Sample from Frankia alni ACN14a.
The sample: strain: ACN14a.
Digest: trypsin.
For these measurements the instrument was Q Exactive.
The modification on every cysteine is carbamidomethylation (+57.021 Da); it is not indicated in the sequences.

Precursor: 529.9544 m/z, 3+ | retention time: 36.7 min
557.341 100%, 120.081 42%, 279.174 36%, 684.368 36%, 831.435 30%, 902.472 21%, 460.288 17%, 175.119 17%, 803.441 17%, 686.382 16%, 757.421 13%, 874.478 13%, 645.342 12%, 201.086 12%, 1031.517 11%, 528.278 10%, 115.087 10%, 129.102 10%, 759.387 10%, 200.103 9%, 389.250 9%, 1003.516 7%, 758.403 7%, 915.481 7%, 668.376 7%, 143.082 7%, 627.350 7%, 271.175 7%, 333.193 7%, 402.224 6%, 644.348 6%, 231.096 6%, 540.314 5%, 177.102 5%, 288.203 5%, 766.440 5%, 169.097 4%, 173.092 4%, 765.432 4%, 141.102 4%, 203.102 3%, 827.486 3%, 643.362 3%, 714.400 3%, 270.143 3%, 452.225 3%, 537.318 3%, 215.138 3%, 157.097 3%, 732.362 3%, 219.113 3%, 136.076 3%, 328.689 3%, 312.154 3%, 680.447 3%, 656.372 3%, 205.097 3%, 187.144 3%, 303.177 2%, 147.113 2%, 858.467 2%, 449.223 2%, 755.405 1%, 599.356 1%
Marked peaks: y1 = 175.119, y2 = 288.203, y3 = 389.250, y4 = 460.288, y5 = 557.341, y5++ = 279.174, y6 = 686.382, y7 = 757.421, b4 = 528.278, b5 = 627.350, b6 = 684.368, b7 = 831.435, b8 = 902.472, b9 = 1031.517, y2-NH3 = 271.175, y5-NH3 = 540.314, y6-H2O = 668.376, a6 = 656.372, a7 = 803.441, a8 = 874.478, a9 = 1003.516, int(VG-CO) = 129.102, int(PA-CO) = 141.102, int(VG) = 157.097, int(PA) = 169.097, int(AT) = 173.092, int(GF-CO) = 177.102, int(TL-CO) = 187.144, int(AE) = 201.086, int(GF) = 205.097, int(TL) = 215.138, int(FA) = 219.113, int(PAT) = 270.143, imm. F = 120.081
Possible sequences:
1. IREEVGFAEPATLR, 99%
Precursor mass error: -0.2 ppm | Cleavages seen: 10 of 13 | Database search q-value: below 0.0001 | Protein match: CysQ protein homolog (FRAAL2107, Q0RNY0) | Location: 47-60 | Taxon: Frankia alni | Stretches of unproven order: I1-E4